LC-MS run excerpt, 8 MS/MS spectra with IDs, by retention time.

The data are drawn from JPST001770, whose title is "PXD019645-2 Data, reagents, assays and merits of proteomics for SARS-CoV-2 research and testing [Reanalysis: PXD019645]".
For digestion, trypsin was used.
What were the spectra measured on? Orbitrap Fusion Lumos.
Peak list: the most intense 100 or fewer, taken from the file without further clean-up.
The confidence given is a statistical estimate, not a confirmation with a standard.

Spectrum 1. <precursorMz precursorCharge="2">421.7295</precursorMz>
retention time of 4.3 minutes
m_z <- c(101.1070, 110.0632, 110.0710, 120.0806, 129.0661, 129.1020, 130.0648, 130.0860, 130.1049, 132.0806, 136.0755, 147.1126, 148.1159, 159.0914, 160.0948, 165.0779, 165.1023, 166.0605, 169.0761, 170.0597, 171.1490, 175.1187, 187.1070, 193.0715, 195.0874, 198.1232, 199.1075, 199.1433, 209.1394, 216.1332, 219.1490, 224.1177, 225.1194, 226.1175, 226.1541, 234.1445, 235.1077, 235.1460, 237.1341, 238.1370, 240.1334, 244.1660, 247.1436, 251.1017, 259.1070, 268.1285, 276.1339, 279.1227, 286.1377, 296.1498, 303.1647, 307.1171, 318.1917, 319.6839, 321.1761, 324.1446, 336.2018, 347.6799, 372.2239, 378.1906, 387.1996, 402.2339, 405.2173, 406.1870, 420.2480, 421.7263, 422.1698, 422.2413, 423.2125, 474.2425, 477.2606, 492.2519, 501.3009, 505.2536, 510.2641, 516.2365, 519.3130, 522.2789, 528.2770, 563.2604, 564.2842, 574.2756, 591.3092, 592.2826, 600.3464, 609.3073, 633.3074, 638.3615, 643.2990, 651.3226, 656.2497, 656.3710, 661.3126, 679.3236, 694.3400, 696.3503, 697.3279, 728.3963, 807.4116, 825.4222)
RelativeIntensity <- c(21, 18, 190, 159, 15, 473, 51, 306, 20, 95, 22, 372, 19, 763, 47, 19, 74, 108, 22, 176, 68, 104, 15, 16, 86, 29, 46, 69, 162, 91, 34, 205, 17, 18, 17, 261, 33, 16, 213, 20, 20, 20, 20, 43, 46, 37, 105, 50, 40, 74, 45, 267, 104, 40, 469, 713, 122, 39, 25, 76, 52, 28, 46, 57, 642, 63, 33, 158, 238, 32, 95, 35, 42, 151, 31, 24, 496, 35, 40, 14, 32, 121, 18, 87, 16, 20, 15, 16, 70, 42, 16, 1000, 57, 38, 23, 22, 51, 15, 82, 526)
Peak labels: 147.1126 y(1), 234.1445 y(2), 321.1761 y(3), 519.3130 y(5), 656.3710 y(6), 324.1446 b(2), 522.2789 b(4), 609.3073 b(5), 696.3503 b(6), 129.1020 y(1)-H2O, 130.0860 y(1)-NH3, 216.1332 y(2)-H2O, 303.1647 y(3)-H2O, 402.2339 y(4)-H2O, 501.3009 y(5)-H2O, 638.3615 y(6)-H2O, 319.6839 y(6)-H2O 2+, 296.1498 a(2), 421.7263 prec 2+, 171.1490 internal-VV-CO, 187.1070 internal-VS, 199.1433 internal-VV, 209.1394 internal-HV-CO, 237.1341 internal-HV, 336.2018 internal-HVV, 101.1070 immonium K, 110.0710 immonium H, 159.0914 immonium W, 130.1049 y(1)-H2O M+1, 148.1159 y(1) M+1, 160.0948 immonium W M+1, 235.1460 y(2) M+1, 238.1370 internal-HV M+1
Suggested sequence: WHVVSSK
Certainty: 99%
Theoretical neutral mass: 841.4446 Da; Backbone bonds with an ion: 5 of 6; Precursor neutral mass: 841.444 Da

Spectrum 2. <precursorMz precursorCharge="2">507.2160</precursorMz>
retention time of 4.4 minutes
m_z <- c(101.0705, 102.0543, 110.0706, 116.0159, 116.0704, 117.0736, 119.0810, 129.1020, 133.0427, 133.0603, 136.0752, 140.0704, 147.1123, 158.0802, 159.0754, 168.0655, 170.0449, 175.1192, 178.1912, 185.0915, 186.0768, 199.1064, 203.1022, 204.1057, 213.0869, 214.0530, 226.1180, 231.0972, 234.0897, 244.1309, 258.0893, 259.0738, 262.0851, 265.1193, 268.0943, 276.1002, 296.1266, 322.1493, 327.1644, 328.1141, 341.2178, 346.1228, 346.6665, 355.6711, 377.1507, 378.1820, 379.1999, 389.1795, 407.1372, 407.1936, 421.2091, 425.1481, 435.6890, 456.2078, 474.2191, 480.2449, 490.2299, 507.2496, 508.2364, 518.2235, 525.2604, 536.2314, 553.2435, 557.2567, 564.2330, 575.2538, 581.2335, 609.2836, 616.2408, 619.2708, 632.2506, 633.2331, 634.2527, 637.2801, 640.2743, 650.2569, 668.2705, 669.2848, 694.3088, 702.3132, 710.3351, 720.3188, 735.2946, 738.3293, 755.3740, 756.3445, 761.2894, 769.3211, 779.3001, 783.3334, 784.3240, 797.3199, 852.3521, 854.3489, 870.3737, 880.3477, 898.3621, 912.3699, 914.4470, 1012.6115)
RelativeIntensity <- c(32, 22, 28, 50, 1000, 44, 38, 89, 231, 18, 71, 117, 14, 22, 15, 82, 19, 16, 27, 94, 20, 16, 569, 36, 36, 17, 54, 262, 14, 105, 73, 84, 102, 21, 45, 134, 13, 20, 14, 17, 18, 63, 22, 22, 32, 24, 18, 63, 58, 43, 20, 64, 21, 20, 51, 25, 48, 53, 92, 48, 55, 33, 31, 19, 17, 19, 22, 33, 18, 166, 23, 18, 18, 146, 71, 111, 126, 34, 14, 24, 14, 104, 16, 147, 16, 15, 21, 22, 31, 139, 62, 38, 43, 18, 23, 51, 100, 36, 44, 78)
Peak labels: 116.0704 y(1), 276.1002 y(2), 377.1507 y(3), 783.3334 y(6), 912.3699 y(7), 231.0972 b(2), 346.1228 b(3), 474.2191 b(4), 637.2801 b(5), 738.3293 b(6), 898.3621 b(7), 258.0893 y(2)-H2O, 213.0869 b(2)-H2O, 328.1141 b(3)-H2O, 456.2078 b(4)-H2O, 619.2708 b(5)-H2O, 720.3188 b(6)-H2O, 880.3477 b(7)-H2O, 203.1022 a(2), 609.2836 a(5), 710.3351 a(6), 234.0897 internal-TC(cam)-CO, 244.1309 internal-DK, 262.0851 internal-TC(cam), 265.1193 internal-YT, 407.1372 internal-YTC(cam)-H2O, 407.1936 internal-DKY, 425.1481 internal-YTC(cam), 508.2364 internal-DKYT, 536.2314 internal-EDKY, 553.2435 internal-KYTC(cam), 102.0543 immonium E, 133.0427 immonium C(cam), 136.0752 immonium Y, 117.0736 y(1) M+1, 204.1057 a(2) M+1
Suggested sequence: TEDKYTC(cam)P
Certainty: 99%
Theoretical neutral mass: 1012.4172 Da; Backbone bonds with an ion: 7 of 7; Precursor neutral mass: 1012.417 Da

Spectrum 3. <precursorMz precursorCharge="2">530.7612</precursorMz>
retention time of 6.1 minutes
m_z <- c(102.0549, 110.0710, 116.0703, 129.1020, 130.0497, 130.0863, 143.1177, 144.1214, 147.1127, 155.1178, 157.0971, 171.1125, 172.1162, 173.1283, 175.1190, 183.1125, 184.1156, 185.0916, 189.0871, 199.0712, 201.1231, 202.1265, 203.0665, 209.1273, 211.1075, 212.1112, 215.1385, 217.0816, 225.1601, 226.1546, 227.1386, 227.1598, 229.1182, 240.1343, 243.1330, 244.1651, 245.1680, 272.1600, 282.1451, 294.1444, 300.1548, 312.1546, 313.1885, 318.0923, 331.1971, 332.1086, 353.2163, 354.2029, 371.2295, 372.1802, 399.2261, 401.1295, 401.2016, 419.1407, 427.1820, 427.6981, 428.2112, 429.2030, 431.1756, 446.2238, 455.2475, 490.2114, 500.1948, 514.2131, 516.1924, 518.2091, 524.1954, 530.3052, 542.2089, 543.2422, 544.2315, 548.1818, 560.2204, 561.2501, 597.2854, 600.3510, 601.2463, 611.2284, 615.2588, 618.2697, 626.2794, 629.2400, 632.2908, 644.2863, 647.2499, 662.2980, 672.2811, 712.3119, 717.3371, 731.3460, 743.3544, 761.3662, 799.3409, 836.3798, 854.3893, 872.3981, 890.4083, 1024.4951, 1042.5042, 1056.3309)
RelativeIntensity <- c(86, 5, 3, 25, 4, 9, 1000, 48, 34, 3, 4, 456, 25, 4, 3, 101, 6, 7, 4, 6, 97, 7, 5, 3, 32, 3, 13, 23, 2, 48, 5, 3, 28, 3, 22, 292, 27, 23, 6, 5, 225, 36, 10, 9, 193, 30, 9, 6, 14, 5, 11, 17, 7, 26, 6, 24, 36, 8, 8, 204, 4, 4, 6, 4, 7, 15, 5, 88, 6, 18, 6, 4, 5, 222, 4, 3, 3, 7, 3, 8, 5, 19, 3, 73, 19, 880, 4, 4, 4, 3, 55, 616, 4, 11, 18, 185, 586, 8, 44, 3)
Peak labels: 147.1127 y(1), 244.1651 y(2), 331.1971 y(3), 446.2238 y(4), 561.2501 y(5), 662.2980 y(6), 761.3662 y(7), 890.4083 y(8), 171.1125 b(2), 300.1548 b(3), 399.2261 b(4), 129.1020 y(1)-H2O, 130.0863 y(1)-NH3, 226.1546 y(2)-H2O, 227.1386 y(2)-NH3, 313.1885 y(3)-H2O, 428.2112 y(4)-H2O, 543.2422 y(5)-H2O, 644.2863 y(6)-H2O, 743.3544 y(7)-H2O, 372.1802 y(7)-H2O 2+, 872.3981 y(8)-H2O, 282.1451 b(3)-H2O, 597.2854 b(6)-H2O, 712.3119 b(7)-H2O, 799.3409 b(8)-H2O, 143.1177 a(2), 272.1600 a(3), 371.2295 a(4), 157.0971 internal-SP-CO, 173.1283 internal-VT-CO, 183.1125 internal-VT-H2O, 185.0916 internal-SP, 189.0871 internal-TD-CO, 199.0712 internal-TD-H2O, 201.1231 internal-VT, 203.0665 internal-DS, 211.1075 internal-EV-H2O, 215.1385 internal-LE-CO, 217.0816 internal-TD, 229.1182 internal-EV, 243.1330 internal-LE, 318.0923 internal-DDS, 332.1086 internal-TDD, 419.1407 internal-TDDS, 431.1756 internal-VTDD, 102.0549 immonium E, 144.1214 a(2) M+1, 172.1162 b(2) M+1, 184.1156 internal-VT-H2O M+1, 202.1265 internal-VT M+1, 212.1112 internal-EV-H2O M+1, 227.1598 y(2)-H2O M+1, 245.1680 y(2) M+1
Suggested sequence: GLEVTDDSPK
Certainty: 99%
Theoretical neutral mass: 1059.5084 Da; Backbone bonds with an ion: 8 of 9; Precursor neutral mass: 1059.508 Da

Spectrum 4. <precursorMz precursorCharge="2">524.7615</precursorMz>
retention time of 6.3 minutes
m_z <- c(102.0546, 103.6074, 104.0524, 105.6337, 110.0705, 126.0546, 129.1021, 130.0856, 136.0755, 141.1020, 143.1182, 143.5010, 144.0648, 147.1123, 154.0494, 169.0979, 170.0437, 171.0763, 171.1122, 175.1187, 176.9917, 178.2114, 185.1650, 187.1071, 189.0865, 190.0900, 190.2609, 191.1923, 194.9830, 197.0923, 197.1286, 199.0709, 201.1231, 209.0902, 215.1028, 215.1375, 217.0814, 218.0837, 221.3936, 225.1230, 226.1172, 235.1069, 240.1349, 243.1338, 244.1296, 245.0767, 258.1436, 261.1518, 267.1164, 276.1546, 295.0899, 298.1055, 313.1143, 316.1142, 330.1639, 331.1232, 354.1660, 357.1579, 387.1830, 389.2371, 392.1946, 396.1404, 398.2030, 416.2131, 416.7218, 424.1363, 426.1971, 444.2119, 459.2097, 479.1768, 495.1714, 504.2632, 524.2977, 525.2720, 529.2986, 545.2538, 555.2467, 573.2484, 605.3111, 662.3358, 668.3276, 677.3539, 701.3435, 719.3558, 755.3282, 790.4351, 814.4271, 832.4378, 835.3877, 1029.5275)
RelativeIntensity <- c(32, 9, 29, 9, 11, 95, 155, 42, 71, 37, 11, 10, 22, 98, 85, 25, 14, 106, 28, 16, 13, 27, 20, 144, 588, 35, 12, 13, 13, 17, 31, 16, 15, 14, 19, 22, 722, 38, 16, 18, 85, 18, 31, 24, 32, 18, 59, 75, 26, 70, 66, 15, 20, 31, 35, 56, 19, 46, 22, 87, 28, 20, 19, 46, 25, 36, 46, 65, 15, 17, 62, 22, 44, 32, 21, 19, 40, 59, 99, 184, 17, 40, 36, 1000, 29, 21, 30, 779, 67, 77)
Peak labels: 147.1123 y(1), 276.1546 y(2), 389.2371 y(3), 504.2632 y(4), 605.3111 y(5), 662.3358 y(6), 719.3558 y(7), 832.4378 y(8), 416.7218 y(8) 2+, 217.0814 b(2), 330.1639 b(3), 387.1830 b(4), 444.2119 b(5), 545.2538 b(6), 129.1021 y(1)-H2O, 130.0856 y(1)-NH3, 258.1436 y(2)-H2O, 701.3435 y(7)-H2O, 814.4271 y(8)-H2O, 199.0709 b(2)-H2O, 426.1971 b(5)-H2O, 189.0865 a(2), 416.2131 a(5), 143.1182 internal-LG-CO, 171.1122 internal-LG, 215.1375 internal-EL-CO, 225.1230 internal-EL-H2O, 243.1338 internal-EL, 331.1232 internal-GGTD, 459.2097 internal-TDLE, 102.0546 immonium E, 190.0900 a(2) M+1, 218.0837 b(2) M+1
Suggested sequence: SELGGTDLEK
Certainty: 99%
Theoretical neutral mass: 1047.5084 Da; Backbone bonds with an ion: 8 of 9; Precursor neutral mass: 1047.508 Da

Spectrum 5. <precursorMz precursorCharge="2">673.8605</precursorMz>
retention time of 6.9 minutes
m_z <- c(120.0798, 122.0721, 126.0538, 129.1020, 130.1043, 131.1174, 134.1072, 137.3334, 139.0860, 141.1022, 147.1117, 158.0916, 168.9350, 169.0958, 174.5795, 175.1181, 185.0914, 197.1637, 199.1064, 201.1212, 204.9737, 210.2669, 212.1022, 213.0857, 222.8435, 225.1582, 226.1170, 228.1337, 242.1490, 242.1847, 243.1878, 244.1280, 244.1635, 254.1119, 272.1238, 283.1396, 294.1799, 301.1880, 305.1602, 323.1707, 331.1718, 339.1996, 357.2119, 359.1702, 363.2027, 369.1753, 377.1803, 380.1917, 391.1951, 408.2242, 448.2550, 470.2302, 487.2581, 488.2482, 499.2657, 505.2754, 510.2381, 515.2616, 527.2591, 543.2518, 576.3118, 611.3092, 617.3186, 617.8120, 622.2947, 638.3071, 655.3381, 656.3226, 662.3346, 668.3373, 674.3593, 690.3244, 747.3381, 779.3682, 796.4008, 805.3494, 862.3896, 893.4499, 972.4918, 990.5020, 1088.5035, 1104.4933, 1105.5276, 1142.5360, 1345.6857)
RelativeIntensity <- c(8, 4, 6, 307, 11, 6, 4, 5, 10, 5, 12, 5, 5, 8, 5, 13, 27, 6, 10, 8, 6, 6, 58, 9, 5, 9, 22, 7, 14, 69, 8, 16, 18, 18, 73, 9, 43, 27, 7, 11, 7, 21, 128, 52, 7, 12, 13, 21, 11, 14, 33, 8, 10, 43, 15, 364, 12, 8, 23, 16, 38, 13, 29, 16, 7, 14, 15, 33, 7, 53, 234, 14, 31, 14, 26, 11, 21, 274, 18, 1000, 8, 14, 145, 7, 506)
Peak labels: 147.1117 y(1), 244.1635 y(2), 301.1880 y(3), 448.2550 y(4), 611.3092 y(5), 668.3373 y(6), 796.4008 y(7), 893.4499 y(8), 990.5020 y(9), 1105.5276 y(10), 617.3186 y(11) 2+, 242.1847 b(2), 357.2119 b(3), 129.1020 y(1)-H2O, 779.3682 y(7)-NH3, 1088.5035 y(10)-NH3, 225.1582 b(2)-NH3, 339.1996 b(3)-H2O, 515.2616 b(9)-NH3 2+, 185.0914 internal-DP-CO, 213.0857 internal-DP, 226.1170 internal-PQ, 244.1280 internal-KD, 283.1396 internal-PQG, 323.1707 internal-PPQ, 380.1917 internal-PPQG, 543.2518 internal-PPQGY, 690.3244 internal-PPQGYF, 120.0798 immonium F, 130.1043 y(1)-H2O M+1, 243.1878 b(2) M+1
Suggested sequence: LKDPPQGYFGPK
Certainty: 99%
Theoretical neutral mass: 1345.7030 Da; Backbone bonds with an ion: 11 of 11; Precursor neutral mass: 1345.706 Da

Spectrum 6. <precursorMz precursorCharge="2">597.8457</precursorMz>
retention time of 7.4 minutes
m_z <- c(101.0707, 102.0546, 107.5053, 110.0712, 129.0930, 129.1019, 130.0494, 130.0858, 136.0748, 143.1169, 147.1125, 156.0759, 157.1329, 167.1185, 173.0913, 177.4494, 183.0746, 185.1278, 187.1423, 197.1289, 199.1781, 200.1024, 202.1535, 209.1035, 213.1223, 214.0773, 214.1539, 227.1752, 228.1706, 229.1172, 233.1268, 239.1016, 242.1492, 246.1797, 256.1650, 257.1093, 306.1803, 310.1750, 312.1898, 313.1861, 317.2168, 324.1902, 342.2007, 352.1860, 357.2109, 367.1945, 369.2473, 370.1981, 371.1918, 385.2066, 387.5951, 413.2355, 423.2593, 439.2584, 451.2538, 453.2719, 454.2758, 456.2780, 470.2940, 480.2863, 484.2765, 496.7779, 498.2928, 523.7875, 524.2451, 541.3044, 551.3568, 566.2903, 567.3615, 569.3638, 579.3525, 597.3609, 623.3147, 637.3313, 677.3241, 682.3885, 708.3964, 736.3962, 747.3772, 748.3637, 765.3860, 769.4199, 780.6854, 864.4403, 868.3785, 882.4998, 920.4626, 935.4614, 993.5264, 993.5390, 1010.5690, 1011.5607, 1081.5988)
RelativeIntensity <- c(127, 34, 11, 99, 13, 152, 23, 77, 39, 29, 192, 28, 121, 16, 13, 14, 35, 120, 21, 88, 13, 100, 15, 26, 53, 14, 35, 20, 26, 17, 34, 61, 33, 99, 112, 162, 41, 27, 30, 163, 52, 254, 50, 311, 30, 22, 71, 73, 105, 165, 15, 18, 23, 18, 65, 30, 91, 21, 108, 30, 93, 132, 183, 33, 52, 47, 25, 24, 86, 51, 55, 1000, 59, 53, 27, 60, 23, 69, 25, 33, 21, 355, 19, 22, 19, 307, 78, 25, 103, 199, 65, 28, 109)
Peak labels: 147.1125 y(1), 246.1797 y(2), 317.2168 y(3), 454.2758 y(4), 567.3615 y(5), 682.3885 y(6), 769.4199 y(7), 385.2066 y(7) 2+, 882.4998 y(8), 1010.5690 y(9), 1081.5988 y(10), 541.3044 y(10) 2+, 185.1278 b(2), 313.1861 b(3), 129.1019 y(1)-H2O, 130.0858 y(1)-NH3, 228.1706 y(2)-H2O, 993.5390 y(9)-NH3, 496.7779 y(9)-H2O 2+, 167.1185 b(2)-H2O, 157.1329 a(2), 200.1024 internal-AQ, 209.1035 internal-HA, 214.1539 internal-QL-CO, 229.1172 internal-DI, 242.1492 internal-QL, 101.0707 immonium Q, 110.0712 immonium H
Suggested sequence: IAQLSDIHAVK
Certainty: 99%
Theoretical neutral mass: 1193.6768 Da; Backbone bonds with an ion: 10 of 10; Precursor neutral mass: 1193.677 Da

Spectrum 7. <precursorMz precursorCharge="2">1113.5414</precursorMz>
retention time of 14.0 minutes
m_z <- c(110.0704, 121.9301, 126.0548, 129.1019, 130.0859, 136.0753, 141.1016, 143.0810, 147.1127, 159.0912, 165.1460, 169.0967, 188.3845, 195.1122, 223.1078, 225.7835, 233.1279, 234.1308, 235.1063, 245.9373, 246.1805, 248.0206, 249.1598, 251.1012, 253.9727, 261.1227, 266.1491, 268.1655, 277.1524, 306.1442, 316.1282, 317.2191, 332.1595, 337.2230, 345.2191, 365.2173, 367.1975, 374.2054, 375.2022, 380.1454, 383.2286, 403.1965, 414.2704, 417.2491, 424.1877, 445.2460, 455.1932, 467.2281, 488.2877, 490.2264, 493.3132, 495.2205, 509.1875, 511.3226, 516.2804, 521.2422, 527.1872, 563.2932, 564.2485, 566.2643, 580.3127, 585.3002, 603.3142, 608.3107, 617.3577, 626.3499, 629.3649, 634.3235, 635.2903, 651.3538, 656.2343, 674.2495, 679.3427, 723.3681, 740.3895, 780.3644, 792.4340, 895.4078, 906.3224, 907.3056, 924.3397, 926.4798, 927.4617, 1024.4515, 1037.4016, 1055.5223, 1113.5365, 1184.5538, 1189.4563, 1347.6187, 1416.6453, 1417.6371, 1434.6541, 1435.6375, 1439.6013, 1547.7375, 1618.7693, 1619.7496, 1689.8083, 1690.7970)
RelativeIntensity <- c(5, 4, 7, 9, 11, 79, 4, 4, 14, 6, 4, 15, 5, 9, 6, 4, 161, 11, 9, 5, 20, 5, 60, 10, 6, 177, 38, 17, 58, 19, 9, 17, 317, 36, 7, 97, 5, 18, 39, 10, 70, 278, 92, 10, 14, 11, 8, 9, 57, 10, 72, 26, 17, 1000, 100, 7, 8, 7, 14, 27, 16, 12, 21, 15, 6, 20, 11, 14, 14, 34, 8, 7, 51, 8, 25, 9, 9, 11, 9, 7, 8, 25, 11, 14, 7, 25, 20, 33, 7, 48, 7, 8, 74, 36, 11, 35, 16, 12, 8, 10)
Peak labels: 147.1127 y(1), 246.1805 y(2), 317.2191 y(3), 414.2704 y(4), 511.3226 y(5), 626.3499 y(6), 740.3895 y(7), 926.4798 y(8), 1055.5223 y(9), 1184.5538 y(10), 1347.6187 y(11), 1434.6541 y(12), 1547.7375 y(13), 1618.7693 y(14), 1689.8083 y(15), 277.1524 b(2), 374.2054 b(3), 608.3107 b(5), 679.3427 b(6), 792.4340 b(7), 129.1019 y(1)-H2O, 130.0859 y(1)-NH3, 723.3681 y(7)-NH3, 1416.6453 y(12)-H2O, 1417.6371 y(12)-NH3, 249.1598 a(2), 580.3127 a(5), 1113.5365 prec 2+, 141.1016 internal-PA-CO, 143.0810 internal-AA, 169.0967 internal-PA, 195.1122 internal-PP, 223.1078 internal-SY-CO, 233.1279 internal-YP-CO, 235.1063 internal-YA, 251.1012 internal-SY, 261.1227 internal-YP, 266.1491 internal-PPA, 268.1655 internal-PAV, 306.1442 internal-YAA, 316.1282 internal-EW, 332.1595 internal-PYA, 365.2173 internal-PPAV, 380.1454 internal-SYE, 403.1965 internal-PYAA, 424.1877 internal-YPY, 495.2205 internal-YPYA, 509.1875 internal-SYEE, 516.2804 internal-PYAAI, 603.3142 internal-PYAAIS, 136.0753 immonium Y, 159.0912 immonium W, 234.1308 internal-YP-CO M+1
Suggested sequence: IYPYAAISYEEWNDPPAVK
Certainty: 99%
Theoretical neutral mass: 2225.0681 Da; Backbone bonds with an ion: 17 of 18; Precursor neutral mass: 2225.068 Da

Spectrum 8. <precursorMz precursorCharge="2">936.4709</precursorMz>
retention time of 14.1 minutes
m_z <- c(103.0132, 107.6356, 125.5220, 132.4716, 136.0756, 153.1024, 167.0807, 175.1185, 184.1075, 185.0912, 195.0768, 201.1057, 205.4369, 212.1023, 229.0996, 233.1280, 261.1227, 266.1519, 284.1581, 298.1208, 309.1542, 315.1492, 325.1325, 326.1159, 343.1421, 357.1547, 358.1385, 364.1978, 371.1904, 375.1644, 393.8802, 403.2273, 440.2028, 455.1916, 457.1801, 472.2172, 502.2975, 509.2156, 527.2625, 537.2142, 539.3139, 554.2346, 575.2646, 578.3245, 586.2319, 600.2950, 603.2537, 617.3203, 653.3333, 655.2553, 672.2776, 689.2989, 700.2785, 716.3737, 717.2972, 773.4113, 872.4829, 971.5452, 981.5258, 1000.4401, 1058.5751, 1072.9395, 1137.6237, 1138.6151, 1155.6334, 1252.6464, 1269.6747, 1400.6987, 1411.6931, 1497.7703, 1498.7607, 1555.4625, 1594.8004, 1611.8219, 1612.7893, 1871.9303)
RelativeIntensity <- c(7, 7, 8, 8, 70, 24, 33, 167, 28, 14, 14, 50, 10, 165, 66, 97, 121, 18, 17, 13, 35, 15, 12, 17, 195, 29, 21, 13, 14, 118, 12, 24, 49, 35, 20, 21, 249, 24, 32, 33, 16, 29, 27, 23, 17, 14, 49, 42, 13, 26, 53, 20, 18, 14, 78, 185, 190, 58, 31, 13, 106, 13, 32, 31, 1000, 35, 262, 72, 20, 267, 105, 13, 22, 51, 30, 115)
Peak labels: 175.1185 y(1), 403.2273 y(3), 502.2975 y(4), 617.3203 y(5), 773.4113 y(7), 872.4829 y(8), 971.5452 y(9), 1058.5751 y(10), 1155.6334 y(11), 578.3245 y(11) 2+, 1269.6747 y(12), 1400.6987 y(13), 1497.7703 y(14), 1611.8219 y(15), 261.1227 b(2), 375.1644 b(3), 472.2172 b(4), 603.2537 b(5), 717.2972 b(6), 1000.4401 b(9), 600.2950 y(5)-NH3, 1137.6237 y(11)-H2O, 1252.6464 y(12)-NH3, 1594.8004 y(15)-NH3, 357.1547 b(3)-H2O, 358.1385 b(3)-NH3, 455.1916 b(4)-NH3, 586.2319 b(5)-NH3, 700.2785 b(6)-NH3, 233.1280 a(2), 575.2646 a(5), 1871.9303 prec, 167.0807 internal-PS-H2O, 184.1075 internal-PN-CO, 185.0912 internal-PS, 201.1057 internal-PM-CO, 212.1023 internal-PN, 229.0996 internal-PM, 284.1581 internal-PSV, 309.1542 internal-PNP, 343.1421 internal-NPM, 371.1904 internal-VGVD, 539.3139 internal-PSVVGV, 554.2346 internal-PNPMN, 136.0756 immonium Y, 1498.7607 y(14) M+1
Suggested sequence: YPNPMNPSVVGVDVLDR
Certainty: 99%
Theoretical neutral mass: 1870.9247 Da; Backbone bonds with an ion: 13 of 16; Precursor neutral mass: 1870.927 Da